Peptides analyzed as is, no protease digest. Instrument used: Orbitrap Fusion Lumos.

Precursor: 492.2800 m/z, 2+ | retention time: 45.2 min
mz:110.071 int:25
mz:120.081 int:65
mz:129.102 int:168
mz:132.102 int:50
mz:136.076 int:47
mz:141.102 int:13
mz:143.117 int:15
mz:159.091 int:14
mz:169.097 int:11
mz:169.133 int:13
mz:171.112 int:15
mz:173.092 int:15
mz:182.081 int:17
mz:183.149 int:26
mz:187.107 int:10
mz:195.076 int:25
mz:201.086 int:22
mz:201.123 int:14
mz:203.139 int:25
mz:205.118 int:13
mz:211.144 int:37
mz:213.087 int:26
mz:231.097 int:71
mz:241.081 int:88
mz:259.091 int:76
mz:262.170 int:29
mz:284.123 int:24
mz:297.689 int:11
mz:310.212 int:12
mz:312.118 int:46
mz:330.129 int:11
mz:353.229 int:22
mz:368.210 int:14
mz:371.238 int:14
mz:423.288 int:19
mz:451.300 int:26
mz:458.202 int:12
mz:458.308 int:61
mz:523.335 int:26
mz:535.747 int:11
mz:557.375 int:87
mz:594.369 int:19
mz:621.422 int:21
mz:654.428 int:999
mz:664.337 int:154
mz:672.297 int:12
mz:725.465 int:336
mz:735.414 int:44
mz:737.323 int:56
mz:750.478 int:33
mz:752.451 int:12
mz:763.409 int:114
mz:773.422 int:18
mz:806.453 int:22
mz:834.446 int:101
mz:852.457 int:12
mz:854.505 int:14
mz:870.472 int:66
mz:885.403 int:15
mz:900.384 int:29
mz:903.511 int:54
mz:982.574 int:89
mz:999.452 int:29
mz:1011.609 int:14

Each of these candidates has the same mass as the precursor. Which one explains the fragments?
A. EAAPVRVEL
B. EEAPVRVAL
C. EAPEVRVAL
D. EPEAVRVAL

Select B (EEAPVRVAL).

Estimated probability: 0.99
Labelled peaks: 132.102 y1, 141.102 internal-AP-CO, 143.117 internal-VA-CO, 169.097 internal-AP, 171.112 internal-VA, 173.092 internal-EA-CO, 201.086 internal-EA, 203.139 y2, 231.097 a2, 241.081 b2-H2O, 259.091 b2, 312.118 b3-H2O, 330.129 b3, 353.229 internal-PVR, 458.308 y4, 523.335 internal-PVRVA, 557.375 y5, 654.428 y6, 664.337 b6-H2O, 725.465 y7, 763.409 b7-H2O, 834.446 b8-H2O, 852.457 b8, 854.505 y8